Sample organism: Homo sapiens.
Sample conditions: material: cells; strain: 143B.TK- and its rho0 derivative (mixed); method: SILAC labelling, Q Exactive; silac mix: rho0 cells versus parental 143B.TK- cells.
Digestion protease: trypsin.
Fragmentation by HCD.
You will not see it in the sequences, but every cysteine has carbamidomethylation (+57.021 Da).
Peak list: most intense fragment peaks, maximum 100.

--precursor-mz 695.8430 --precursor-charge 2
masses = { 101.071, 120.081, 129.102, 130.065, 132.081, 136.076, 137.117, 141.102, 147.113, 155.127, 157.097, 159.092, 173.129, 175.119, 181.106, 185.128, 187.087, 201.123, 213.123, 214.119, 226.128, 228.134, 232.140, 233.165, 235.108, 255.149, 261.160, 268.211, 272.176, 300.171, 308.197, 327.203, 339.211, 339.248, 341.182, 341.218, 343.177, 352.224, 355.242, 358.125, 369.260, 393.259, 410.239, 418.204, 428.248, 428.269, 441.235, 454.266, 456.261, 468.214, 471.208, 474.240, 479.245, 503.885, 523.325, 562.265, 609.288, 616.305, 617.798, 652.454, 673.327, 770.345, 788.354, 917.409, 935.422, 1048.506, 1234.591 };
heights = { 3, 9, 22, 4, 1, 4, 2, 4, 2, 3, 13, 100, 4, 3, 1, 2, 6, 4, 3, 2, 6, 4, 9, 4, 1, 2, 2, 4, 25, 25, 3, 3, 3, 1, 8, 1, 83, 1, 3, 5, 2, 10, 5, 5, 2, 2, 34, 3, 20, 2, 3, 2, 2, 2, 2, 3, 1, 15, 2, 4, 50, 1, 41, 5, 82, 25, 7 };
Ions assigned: y1 = 175.12 | y2 = 232.14 | y4 = 418.20 | y6 = 616.31 | y7 = 673.33 | y8 = 788.35 | y9 = 935.42 | y9 2+ = 468.21 | y10 = 1048.51 | y11 = 1234.59 | y11 2+ = 617.80 | b1 = 157.10 | b2 = 343.18 | b3 = 456.26 | y8-H2O = 770.35 | y9-H2O = 917.41 | y11-NH3 2+ = 609.29 | a1 = 129.10 | a3 = 428.27 | int IF-CO = 233.17 | int IF = 261.16 | int WI-CO = 272.18 | int WI = 300.17 | int WIFD = 562.27 | Imm-F = 120.08 | Imm-W = 159.09
Peptide matches:
1) (carb)-IWIFDGPTGEGR	99%
Mods: carbamylation on the N-terminus
Chemical formula: C63H91N17O19
Monoisotopic mass: 1389.6677 Da
Bonds covered: 9 of 11
Protein's organism: Homo sapiens
Neutral mass: 1389.671 Da